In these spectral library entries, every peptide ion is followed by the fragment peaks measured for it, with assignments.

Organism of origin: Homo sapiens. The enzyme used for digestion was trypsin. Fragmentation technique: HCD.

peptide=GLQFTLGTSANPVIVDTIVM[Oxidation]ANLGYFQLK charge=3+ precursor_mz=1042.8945
120.082:21 (F immonium)
129.103:18 (y1-18)
130.087:16 (y1-17)
143.118:23 (a2)
147.113:26 (y1)
169.134:16 (int. PV-28)
171.113:27 (b2)
197.129:21 (int. PV)
246.156:19
260.198:38 (y2)
276.135:23 (int. QF)
298.140:23
299.172:64 (b3)
310.213:22 (int. PVI)
370.247:16 (y3-18)
388.256:31 (y3)
446.238:17 (b4)
495.292:26
503.270:18
524.312:22 (int. PVIVD)
529.280:23 (b5-18)
535.326:77 (y4)
547.291:30 (b5)
582.324:17
642.363:67 (b6-18)
652.145:20
660.375:44 (b6)
691.387:19
698.390:35 (y5)
703.354:33
722.384:19
740.396:16
755.410:100 (y6)
800.430:25 (b8-18)
816.435:19
818.444:27 (b8)
868.498:34 (y7)
869.483:28
887.468:20 (b9-18)
888.470:28
982.539:63 (y8)
989.518:16
1053.576:82 (y9)
1055.563:24
1072.547:20 (b11-18)
1073.543:22 (b11-17)
1090.568:33 (b11)
1091.554:30
1136.610:28 (y10-64)
1200.608:72 (y10)
1204.627:17
1205.629:22 (y22^2)
1226.625:13
1235.688:39 (y11-64)
1286.672:15 (b13)
1290.649:17
1291.653:26
1292.653:29
1299.680:96 (y11)
1564.807:16
1628.850:24 (y14)
1629.832:18
1727.920:19 (y15)
1728.902:22
How sure: 0.99

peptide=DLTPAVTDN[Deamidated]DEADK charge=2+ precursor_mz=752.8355
101.071:10
102.055:14 (E immonium)
110.071:15
129.054:11
129.102:15 (y1-18)
130.086:14 (y1-17)
141.102:15 (int. PA-28)
147.113:11 (y1)
165.075:11
169.097:54 (int. PA)
181.991:9
189.088:10
201.123:84 (a2)
215.139:18 (int. LT)
229.118:63 (b2)
268.166:14 (int. PAV)
330.164:23 (b3)
577.241:14 (y5)
588.258:100 (y11^2)
692.272:37 (y6)
723.781:17
908.342:63 (y8)
1007.415:21 (y9)
1078.444:18 (y10)
1175.493:57 (y11)
1485.920:12
How sure: 0.99